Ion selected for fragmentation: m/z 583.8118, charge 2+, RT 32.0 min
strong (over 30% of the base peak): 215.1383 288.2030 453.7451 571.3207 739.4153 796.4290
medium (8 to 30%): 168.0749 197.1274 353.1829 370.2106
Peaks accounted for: {"y2 +IR": 288.20, "y5 +PAD": 571.32, "y7 +PA": 739.42, "y7(2+)": 370.21, "y8 +G": 796.43, "y9-H2O(2+)": 453.75, "b3-H2O": 353.18, "a2": 215.14}
Leading candidate: EIQGPAPADIR [strong, 90%]
Modified residues: none; Formula: C50H83N15O17; Theoretical neutral mass: 1165.6091 Da; Backbone bonds with an ion: 4 of 10; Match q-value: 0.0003; Measured neutral mass: 1165.609 Da

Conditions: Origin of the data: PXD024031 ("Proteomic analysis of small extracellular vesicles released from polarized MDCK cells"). The sample material stems from Canis lupus familiaris. Experimental condition: strain: MDCK; material: small extracellular vesicles (100,000 g pellet) from conditioned medium; medium: culture medium without fetal bovine serum. Enzymatic digestion was performed using trypsin. Instrument = Q Exactive.